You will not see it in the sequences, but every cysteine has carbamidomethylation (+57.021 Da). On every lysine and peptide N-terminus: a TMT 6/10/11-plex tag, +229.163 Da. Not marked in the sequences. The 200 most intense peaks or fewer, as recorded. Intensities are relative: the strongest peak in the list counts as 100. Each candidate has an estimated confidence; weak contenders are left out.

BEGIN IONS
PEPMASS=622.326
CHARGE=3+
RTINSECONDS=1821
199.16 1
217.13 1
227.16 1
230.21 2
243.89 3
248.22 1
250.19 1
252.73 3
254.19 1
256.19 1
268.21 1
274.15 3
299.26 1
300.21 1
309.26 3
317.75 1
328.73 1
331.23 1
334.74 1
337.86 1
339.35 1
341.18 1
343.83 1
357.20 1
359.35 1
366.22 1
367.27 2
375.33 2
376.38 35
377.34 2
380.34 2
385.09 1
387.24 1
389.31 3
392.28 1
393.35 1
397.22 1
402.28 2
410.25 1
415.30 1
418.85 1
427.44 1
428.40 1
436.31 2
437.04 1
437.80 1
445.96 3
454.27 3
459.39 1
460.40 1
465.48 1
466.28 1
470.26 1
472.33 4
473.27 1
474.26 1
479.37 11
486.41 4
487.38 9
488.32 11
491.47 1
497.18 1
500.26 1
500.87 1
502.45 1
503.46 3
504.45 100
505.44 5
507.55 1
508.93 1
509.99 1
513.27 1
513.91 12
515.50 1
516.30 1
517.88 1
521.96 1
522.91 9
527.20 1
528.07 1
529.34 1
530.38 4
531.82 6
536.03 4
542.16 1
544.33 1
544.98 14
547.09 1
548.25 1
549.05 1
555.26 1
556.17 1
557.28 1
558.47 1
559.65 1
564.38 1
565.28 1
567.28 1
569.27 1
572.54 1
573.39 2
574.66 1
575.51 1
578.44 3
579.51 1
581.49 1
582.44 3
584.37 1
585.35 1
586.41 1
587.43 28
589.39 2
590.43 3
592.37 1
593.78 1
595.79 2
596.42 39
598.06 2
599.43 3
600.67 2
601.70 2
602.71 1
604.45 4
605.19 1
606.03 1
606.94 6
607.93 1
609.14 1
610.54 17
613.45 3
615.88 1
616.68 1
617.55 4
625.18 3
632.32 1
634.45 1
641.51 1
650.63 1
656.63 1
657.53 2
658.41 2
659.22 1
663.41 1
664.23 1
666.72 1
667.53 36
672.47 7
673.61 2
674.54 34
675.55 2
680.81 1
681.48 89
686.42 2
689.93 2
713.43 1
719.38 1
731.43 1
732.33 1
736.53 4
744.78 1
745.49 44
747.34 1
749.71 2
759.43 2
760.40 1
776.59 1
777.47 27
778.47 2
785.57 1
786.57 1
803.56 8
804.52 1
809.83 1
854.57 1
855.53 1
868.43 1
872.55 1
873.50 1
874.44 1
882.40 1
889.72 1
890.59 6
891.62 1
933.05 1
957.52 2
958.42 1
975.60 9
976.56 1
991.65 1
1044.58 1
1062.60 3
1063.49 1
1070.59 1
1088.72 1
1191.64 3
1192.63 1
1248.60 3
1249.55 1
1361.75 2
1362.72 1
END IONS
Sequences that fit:
* HYSCPTSEGIQK 99%
Elemental formula: C75[13C]8H131N19[15N]2O25S | Matched intensity: 70% | Organism: Homo sapiens | Neutral mass: 1863.956 Da | Order taken from the database: S3-C4, P5-T6
Ion assignments:
mz,ion
252.73,y(2)^2+
367.27,b(1)
376.38,y(1)
377.34,y(1) M+1
389.31,b(4)^2+
445.96,y(6)^2+
479.37,b(6)-H2O^2+
486.41,y(2)-H2O
487.38,y(2)-NH3 or y(7)-H2O^2+
488.32,b(6)^2+
504.45,y(2)
505.44,y(2) M+1
522.91,b(7)-H2O^2+
530.38,b(2)
531.82,b(7)^2+
536.03,y(8)-H2O^2+
544.98,y(8)^2+
587.43,b(8)-H2O^2+
596.42,b(8)^2+
672.47,b(10)-H2O^2+
674.54,y(4)
675.55,y(4) M+1
681.48,b(10)^2+
736.53,b(11)-H2O^2+
745.49,b(11)^2+
777.47,b(4)
778.47,b(4) M+1
803.56,y(5)
804.52,y(5) M+1
890.59,y(6)
891.62,y(6) M+1
957.52,b(6)-H2O
958.42,b(6)-H2O M+1
975.60,b(6)
976.56,b(6) M+1
1062.60,b(7)
1063.49,b(7) M+1
1191.64,b(8)
1192.63,b(8) M+1
1248.60,b(9)
1249.55,b(9) M+1
1361.75,b(10)
1362.72,b(10) M+1

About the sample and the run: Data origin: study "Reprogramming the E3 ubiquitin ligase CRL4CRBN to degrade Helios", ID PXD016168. Sample species: Homo sapiens. Digestion: trypsin. The spectra come from Orbitrap Fusion Lumos, and fragmentation was by CID. Fragments were measured at unit resolution, so match them within 0.5 m/z.